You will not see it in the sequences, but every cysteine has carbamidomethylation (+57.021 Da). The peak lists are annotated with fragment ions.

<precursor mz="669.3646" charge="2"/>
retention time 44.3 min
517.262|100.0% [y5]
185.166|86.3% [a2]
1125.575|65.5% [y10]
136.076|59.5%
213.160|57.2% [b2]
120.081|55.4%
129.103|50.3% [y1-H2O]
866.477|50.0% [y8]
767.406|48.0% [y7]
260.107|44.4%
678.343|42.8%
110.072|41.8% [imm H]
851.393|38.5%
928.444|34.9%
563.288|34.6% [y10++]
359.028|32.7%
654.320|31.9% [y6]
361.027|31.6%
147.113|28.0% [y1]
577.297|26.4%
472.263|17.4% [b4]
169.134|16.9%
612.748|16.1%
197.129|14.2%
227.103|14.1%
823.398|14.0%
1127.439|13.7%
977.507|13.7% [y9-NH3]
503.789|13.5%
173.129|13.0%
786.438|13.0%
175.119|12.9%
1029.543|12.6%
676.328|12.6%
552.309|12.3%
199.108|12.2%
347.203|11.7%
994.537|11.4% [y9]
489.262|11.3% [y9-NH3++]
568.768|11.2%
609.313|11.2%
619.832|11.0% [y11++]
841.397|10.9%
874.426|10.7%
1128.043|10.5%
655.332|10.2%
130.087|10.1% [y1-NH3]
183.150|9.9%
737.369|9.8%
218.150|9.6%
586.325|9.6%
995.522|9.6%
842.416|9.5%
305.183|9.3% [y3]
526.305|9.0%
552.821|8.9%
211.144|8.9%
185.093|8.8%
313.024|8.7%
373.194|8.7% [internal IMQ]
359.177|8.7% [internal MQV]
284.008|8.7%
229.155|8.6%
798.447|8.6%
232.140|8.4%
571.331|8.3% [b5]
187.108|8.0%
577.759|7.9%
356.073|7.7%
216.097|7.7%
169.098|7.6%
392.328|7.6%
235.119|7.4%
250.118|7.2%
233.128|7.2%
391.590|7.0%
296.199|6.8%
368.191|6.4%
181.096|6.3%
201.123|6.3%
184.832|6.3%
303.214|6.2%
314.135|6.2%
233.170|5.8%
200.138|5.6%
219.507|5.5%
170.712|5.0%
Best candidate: VIMQVIHPDGTK
Match confidence: almost certain
Molecular formula: C59H100N16O17S
Calculated monoisotopic mass: 1336.7173 Da
Error: -2.0 ppm
Matched intensity: 44%
Protein match: NAD-capped RNA hydrolase NUDT12 (NUDT12, Q9BQG2)
Protein positions: 325-336
Protein's organism: Homo sapiens
Precursor neutral mass: 1336.715 Da
Order not fixed by the main ion series: P8-D9, G10-T11

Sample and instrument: Sample: Homo sapiens. Frag. method: HCD.